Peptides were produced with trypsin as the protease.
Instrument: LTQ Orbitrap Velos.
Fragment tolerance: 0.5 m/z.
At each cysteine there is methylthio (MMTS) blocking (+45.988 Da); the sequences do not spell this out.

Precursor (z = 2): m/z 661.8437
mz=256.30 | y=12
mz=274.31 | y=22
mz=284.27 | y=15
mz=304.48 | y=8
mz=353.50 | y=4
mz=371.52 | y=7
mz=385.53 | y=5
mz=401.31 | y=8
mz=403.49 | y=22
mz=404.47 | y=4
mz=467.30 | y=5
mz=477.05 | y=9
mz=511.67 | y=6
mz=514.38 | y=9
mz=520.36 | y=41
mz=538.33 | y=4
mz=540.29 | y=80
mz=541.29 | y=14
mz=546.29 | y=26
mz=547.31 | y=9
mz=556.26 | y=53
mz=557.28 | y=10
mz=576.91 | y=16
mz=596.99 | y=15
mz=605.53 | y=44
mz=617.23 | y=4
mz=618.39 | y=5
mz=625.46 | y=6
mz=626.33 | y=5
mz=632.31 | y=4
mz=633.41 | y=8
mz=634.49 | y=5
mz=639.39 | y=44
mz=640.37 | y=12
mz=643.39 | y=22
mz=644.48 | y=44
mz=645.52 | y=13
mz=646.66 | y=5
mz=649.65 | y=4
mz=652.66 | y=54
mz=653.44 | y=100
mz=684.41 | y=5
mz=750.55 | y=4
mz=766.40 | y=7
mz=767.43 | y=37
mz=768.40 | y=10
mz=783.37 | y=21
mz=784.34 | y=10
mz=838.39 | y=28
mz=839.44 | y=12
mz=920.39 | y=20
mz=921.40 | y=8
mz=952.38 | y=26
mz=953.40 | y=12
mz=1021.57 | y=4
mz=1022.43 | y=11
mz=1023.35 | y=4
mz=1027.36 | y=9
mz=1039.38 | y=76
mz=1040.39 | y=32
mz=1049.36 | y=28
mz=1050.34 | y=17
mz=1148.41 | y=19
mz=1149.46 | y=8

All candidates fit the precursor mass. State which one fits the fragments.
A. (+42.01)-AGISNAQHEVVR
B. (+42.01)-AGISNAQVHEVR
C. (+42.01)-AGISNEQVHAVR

The answer is (+42.01)-AGISNAQVHEVR, option B. How many b and y ions does each candidate match? 16 for A, 20 for B and 12 for C.

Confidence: high, 99%
Assigned peaks: 256.30 [a3 or y2-H2O], 274.31 [y2], 284.27 [b3], 467.30 [b5-H2O], 477.05 [y8++], 520.36 [y9++], 538.33 [b6-H2O], 540.29 [y4], 541.29 [y4 M+1], 556.26 [b6], 557.28 [b6 M+1], 576.91 [y10++], 605.53 [y11++], 639.39 [y5], 640.37 [y5 M+1], 652.66 [prec-H2O++], 684.41 [b7], 766.40 [b8-NH3], 767.43 [y6], 768.40 [y6 M+1], 783.37 [b8], 784.34 [b8 M+1], 838.39 [y7], 839.44 [y7 M+1], 920.39 [b9], 921.40 [b9 M+1], 952.38 [y8], 953.40 [y8 M+1], 1022.43 [y9-NH3], 1023.35 [y9-NH3 M+1], 1039.38 [y9], 1040.39 [y9 M+1], 1049.36 [b10], 1050.34 [b10 M+1], 1148.41 [b11], 1149.46 [b11 M+1]